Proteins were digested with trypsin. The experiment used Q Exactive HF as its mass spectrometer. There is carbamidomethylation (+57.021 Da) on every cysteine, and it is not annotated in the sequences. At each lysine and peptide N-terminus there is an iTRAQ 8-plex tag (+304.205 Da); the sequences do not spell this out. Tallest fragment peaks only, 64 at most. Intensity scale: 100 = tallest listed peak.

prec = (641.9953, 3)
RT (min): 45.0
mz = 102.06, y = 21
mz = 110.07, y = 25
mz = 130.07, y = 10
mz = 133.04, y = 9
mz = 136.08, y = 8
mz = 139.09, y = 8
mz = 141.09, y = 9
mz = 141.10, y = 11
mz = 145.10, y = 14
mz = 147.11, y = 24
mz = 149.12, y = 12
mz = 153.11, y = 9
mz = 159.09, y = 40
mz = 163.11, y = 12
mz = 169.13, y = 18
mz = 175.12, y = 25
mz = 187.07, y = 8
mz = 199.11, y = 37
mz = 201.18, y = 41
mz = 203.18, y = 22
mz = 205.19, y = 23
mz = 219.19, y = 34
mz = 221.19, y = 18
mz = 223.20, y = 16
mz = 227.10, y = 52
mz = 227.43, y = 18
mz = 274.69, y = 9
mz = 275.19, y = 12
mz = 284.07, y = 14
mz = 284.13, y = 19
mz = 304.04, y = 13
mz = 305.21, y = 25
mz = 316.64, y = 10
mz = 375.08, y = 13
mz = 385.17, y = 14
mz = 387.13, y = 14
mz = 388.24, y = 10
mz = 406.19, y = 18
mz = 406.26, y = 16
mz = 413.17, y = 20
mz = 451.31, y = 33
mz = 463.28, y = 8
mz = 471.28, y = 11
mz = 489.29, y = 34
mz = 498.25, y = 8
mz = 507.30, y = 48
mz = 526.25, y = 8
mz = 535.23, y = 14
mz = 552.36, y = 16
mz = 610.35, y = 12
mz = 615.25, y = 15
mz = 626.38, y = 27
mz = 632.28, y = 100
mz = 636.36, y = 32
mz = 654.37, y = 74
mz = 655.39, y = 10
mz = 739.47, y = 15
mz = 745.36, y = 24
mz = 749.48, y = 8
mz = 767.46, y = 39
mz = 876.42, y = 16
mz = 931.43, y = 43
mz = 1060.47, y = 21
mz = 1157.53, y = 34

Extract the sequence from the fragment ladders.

Since the precursor at m/z 641.9953 has charge 3+, its neutral mass is 1922.964 Da.

Reading the y ions from the C-terminus, with water plus a proton (19.018) as the start:
y1 175.12: +156.10 = R
y3 406.19: +231.07 = a gap (could be A + C(+57.02), in either order)
y4 535.23: +129.04 = E
y5 632.28: +97.05 = P
y6 745.36: +113.08 = L/I
y 931.43: +186.07 = a gap (could be W, or A + D, or E + G, in either order)
y 1060.47: +129.04 = E
y 1157.53: +97.06 = P
Delta (MH+ - last y): 766.44 = an open gap

b ions in order from the N-terminus, measured from a proton (1.007):
b1 406.26: +405.25 = T with the terminal +304.21
b2 507.30: +101.04 = T
b3 654.37: +147.07 = F
b4 767.46: +113.09 = L/I

Putting the steps together: TTFLPE(186.07 Da)LPE(231.07 Da)R. This is not a full sequence. Each L may be isoleucine.

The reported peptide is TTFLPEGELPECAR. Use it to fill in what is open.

GE weighs 186.064, for the gap of 186.07.
C[Carbamidomethyl]A weighs 231.068, for the gap of 231.07.
Calculated mass 1922.971 Da; observed 1922.964 Da.

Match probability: 0.99
Identified fragments:
m/z 102.06: immonium E
m/z 133.04: immonium C(cam)
m/z 175.12: y1
m/z 187.07: internal EG
m/z 199.11: internal PE-CO
m/z 227.10: internal PE
m/z 305.21: intact tag
m/z 316.64: y5²⁺
m/z 387.13: internal PEC
m/z 406.19: y3
m/z 406.26: b1
m/z 413.17: internal PEGE
m/z 489.29: b2-H2O
m/z 507.30: b2
m/z 526.25: internal PEGEL
m/z 535.23: y4
m/z 615.25: y5-NH3
m/z 626.38: a3
m/z 632.28: y5
m/z 636.36: b3-H2O
m/z 654.37: b3
m/z 739.47: a4
m/z 745.36: y6
m/z 767.46: b4
m/z 931.43: y8
m/z 1060.47: y9
m/z 1157.53: y10